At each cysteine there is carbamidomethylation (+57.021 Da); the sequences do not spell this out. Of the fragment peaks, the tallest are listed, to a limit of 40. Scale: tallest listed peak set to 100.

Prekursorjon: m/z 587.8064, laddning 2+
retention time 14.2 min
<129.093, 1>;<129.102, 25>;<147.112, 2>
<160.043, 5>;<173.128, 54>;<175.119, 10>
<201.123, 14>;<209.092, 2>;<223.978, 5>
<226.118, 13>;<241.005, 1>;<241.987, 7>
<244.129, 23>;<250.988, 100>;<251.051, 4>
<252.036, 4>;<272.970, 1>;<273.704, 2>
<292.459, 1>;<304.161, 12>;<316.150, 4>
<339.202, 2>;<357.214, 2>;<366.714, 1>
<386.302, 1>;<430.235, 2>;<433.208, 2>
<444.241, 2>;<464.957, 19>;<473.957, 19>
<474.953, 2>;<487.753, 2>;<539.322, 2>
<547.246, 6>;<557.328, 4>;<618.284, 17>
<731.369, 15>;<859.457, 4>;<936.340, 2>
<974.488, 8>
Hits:
#1 SIDKLANEER [0.99]
Chemical formula: C48H83N15O19 | Backbone bonds with an ion: 8 of 9 | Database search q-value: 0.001 | From protein: Nuclear pore complex protein Nup133 (XELAEV_18018579mg, A0A974DD84) | Neutral mass: 1173.598 Da | Stretches of unproven order: S1-I2
Ion assignments: a2 173.128 | y1 175.119 | b2 201.123 | y2 304.161 | b3 316.150 | internal-IDK 357.214 | y7(2+) 430.235 | y3 433.208 | b4 444.241 | y8(2+) 487.753 | b5-H2O 539.322 | y4 547.246 | b5 557.328 | y5 618.284 | y6 731.369 | y7 859.457 | y8 974.488

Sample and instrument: Sample origin: Xenopus laevis. Sample conditions: material: egg extract replicating chromatin; fraction: band 05. Proteolysis was carried out with trypsin. Mass spectrometer: Orbitrap Fusion Lumos.